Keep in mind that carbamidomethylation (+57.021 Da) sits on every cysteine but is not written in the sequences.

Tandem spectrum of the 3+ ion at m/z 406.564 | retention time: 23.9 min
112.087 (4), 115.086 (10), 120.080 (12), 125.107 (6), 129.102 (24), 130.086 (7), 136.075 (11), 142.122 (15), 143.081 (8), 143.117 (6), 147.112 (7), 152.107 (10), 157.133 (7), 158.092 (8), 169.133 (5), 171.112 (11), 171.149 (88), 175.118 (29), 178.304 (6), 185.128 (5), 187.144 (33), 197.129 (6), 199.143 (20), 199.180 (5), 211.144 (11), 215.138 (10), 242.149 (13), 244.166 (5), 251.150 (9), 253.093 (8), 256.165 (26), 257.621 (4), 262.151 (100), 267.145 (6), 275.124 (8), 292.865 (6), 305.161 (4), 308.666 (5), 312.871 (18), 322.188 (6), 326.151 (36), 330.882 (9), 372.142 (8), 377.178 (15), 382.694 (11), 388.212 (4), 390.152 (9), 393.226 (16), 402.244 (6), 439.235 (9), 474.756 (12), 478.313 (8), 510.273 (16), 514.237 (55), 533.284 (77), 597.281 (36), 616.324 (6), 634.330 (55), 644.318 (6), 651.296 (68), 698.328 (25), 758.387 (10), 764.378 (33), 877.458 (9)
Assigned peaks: 112.087 [imm R-NH3]; 115.086 [int. AA-CO]; 143.081 [int. AA]; 143.117 [int. VA-CO]; 157.133 [int. AL-CO]; 158.092 [y1-NH3]; 171.112 [int. VA]; 171.149 [a2]; 175.118 [y1]; 185.128 [int. AL]; 199.143 [b2]; 242.149 [int. VAA]; 251.150 [int. LH]; 253.093 [int. HD]; 256.165 [int. AAL]; 257.621 [y4²⁺]; 262.151 [y2]; 275.124 [int. HH]; 326.151 [y5²⁺]; 377.178 [y3]; 382.694 [y6²⁺]; 390.152 [int. HHD]; 439.235 [y7²⁺]; 474.756 [y8²⁺]; 510.273 [y9²⁺]; 514.237 [y4]; 651.296 [y5]; 764.378 [y6]; 877.458 [y7]
Best hit: VVAALLHHDSR
Estimated probability: 99%
Modifications: none | Formula: C53H88N18O15 | Explained intensity: 57% | Cleavages seen: 9 of 10 | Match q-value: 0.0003 | Observed mass: 1216.670 Da | Residues whose order the peaks leave open: none

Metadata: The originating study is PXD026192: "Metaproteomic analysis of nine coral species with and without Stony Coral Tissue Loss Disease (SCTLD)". Experimental condition: organism: Dichocoenia stokesii; material: coral nubbin (tissue with skeleton). Proteins were subjected to digestion with trypsin. Spectra from Orbitrap Fusion Lumos.